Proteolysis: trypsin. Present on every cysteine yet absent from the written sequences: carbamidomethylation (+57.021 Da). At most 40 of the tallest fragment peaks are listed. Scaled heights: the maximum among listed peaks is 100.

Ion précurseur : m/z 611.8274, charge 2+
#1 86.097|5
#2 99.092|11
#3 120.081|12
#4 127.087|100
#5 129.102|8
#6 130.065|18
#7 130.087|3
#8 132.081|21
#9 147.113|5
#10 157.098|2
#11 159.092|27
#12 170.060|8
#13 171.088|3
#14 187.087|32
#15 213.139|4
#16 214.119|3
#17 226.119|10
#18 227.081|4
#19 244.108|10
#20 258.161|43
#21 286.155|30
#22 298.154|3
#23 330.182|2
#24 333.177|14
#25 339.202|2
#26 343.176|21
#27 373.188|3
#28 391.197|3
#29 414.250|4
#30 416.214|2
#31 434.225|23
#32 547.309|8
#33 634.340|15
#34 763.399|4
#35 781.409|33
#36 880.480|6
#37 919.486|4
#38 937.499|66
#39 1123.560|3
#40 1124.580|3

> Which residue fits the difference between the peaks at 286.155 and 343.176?
Taking the difference yields 57.021, in agreement with glycine (G), residue mass 57.021.

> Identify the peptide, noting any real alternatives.
VWGVFSLTGEK
Probability: 0.99
Lower-ranked matches: none in contention

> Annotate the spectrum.
Imm-L/I	86.097
Imm-F	120.081
y1-H2O	129.102
y1-NH3	130.087
y1	147.113
int. GV	157.098
Imm-W	159.092
int. WG	244.108
a2	258.161
b2	286.155
y3	333.177
b3	343.176
int. GVFS	391.197
y4-H2O	416.214
y4	434.225
y5	547.309
y6	634.340
y7-H2O	763.399
y7	781.409
y8	880.480
y9-H2O	919.486
y9	937.499

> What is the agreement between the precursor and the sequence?
Error in ppm: +0.7 (calculated m/z 611.8270).